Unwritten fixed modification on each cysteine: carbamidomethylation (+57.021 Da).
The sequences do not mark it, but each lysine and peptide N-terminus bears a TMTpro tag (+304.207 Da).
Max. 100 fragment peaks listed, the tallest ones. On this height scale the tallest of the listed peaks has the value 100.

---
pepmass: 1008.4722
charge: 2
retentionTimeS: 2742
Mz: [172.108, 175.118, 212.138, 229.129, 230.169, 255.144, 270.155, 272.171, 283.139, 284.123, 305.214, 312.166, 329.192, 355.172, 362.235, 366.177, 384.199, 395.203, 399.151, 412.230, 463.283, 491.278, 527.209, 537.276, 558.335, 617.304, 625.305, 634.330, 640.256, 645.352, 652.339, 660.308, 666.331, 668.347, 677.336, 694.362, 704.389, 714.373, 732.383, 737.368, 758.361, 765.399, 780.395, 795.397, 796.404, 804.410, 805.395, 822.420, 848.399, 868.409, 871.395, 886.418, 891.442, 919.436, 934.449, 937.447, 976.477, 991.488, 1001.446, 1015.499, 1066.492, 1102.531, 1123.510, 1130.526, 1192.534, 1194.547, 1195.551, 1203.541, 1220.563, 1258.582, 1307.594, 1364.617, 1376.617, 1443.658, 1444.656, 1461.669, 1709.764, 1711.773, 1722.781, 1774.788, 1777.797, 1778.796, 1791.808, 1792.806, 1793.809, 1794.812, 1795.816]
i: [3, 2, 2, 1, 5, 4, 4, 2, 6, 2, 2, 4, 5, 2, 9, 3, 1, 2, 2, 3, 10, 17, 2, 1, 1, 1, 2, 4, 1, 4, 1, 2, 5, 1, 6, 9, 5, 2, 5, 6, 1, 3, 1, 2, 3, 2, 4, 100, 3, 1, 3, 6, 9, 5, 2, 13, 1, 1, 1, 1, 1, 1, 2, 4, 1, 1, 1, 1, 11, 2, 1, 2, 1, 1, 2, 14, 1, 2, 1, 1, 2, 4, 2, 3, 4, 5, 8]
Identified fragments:
175.118	y1
255.144	y2-NH3
272.171	y2
284.123	EPG internal
305.214	tag ion
312.166	y3-NH3
329.192	y3
362.235	b1
399.151	PGEN(+0.98) internal
463.283	a2
491.278	b2
527.209	PGEN(+0.98)GA internal
645.352	b4
704.389	a5
714.373	b5-H2O
732.383	b5
758.361	y7
886.418	y9
1001.446	y10
1015.499	b8
1102.531	a9
1130.526	b9
1258.582	b11
Candidate: GEPGSPGEN(+0.98)GAP(+15.99)GQMGPR (fairly high, 95%); alternatively GEPGSPGEN(+0.98)GAPGQM(+15.99)GPR (very low, 5%)
Same sequence; the site is what is uncertain.
Modified residues: deamidation on N9 and oxidation on P12
Elemental formula: C76[13C]7H131N23[15N]2O31S
Theoretical neutral mass: 2014.9339 Da
Mass error: -2.0 ppm
Cleavages seen: 10 of 17
Organism: Homo sapiens
Residues whose order the peaks leave open: P3-G4, P6-E8, G10-A11, P12-M15

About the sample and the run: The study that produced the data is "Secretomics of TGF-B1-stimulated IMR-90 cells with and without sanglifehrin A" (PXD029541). Source organism: Homo sapiens. Experimental condition: strain: IMR-90; material: lung fibroblast culture supernatant (secretome); method: TMT multiplexed, Orbitrap Fusion Lumos; extract: tryptic peptides. Protease: trypsin.